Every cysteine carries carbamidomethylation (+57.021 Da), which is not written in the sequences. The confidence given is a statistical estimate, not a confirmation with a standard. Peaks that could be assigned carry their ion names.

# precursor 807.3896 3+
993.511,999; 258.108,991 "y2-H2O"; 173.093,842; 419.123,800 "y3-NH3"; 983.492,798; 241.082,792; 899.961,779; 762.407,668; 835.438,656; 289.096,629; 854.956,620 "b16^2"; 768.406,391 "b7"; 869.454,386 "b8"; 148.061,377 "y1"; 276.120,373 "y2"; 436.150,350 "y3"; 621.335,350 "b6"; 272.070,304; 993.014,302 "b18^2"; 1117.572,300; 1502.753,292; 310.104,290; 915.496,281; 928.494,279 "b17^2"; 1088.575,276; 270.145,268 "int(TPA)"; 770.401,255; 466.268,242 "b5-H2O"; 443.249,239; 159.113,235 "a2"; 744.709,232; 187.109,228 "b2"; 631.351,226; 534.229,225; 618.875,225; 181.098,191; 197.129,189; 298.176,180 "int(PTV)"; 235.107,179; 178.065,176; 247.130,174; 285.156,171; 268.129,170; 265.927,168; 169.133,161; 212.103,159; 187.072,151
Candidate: VSPTVHFTPAEISRSVFECQE
Reliability: 90%
Mods: only the fixed ones; Explained intensity: 36%; Cleavages seen: 9 of 20; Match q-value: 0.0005; Protein: Integrin alpha-X (Itgax, Q9QXH4); Position in protein: 622-642; Order not fixed by the main ion series: V1-S2, P3-H6, P9-V16

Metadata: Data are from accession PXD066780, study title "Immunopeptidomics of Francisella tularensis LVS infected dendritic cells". The analysis was done without digesting the sample with a protease. The peptides were measured on Q Exactive.